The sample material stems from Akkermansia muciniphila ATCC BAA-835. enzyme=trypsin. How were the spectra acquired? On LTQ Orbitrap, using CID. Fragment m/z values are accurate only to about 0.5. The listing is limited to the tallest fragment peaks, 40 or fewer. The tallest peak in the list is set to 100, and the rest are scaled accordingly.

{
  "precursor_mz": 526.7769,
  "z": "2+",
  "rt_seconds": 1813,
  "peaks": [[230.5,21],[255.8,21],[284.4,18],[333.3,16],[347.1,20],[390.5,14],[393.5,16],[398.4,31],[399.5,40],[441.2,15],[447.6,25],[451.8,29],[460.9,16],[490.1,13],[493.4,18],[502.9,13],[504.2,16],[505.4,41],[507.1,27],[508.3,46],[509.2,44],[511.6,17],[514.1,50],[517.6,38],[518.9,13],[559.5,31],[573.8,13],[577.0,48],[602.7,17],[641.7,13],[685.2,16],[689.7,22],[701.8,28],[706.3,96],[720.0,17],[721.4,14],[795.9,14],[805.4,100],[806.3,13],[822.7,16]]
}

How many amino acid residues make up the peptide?
The peptide has 9 residues.

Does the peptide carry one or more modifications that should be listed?
Yes. Present: carbamidomethylation on C2.

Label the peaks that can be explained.
y3	333.3
y5	559.5
y6	706.3
y7	805.4
b3	347.1
precursor-H2O++	517.6
y7 13C	806.3

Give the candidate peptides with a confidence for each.
SC(+57.02)VFIIADK
Estimated confidence: 95%